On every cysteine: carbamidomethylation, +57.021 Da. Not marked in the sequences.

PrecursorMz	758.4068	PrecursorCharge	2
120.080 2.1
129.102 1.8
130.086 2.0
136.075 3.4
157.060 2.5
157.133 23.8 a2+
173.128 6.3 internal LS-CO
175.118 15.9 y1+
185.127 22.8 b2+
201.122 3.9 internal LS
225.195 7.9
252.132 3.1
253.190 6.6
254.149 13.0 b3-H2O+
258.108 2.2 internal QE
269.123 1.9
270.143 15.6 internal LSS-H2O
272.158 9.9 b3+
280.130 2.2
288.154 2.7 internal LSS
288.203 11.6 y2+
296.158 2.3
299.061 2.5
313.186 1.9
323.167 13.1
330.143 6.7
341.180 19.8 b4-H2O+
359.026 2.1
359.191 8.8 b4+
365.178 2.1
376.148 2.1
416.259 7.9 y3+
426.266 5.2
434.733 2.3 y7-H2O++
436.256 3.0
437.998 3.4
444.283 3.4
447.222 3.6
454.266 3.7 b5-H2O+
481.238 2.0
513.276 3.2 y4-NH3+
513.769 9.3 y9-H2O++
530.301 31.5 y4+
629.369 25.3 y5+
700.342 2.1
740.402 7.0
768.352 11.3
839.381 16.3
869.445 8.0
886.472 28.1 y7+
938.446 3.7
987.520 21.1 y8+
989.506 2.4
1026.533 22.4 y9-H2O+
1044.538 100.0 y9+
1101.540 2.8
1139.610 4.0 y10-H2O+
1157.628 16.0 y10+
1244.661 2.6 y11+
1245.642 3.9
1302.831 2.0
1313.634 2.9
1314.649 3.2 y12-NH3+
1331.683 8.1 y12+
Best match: ALSSLGTQEVNQLR
Est. probability: 0.99
Competing matches: none in contention
Modifications: none
Elemental formula: C63H110N20O23
Precursor error: -4.1 ppm
Share of listed intensity explained: 75%
Bonds covered: 11 of 13
Protein's organism: Homo sapiens

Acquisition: Biological source: Homo sapiens. Method used for fragmentation: HCD.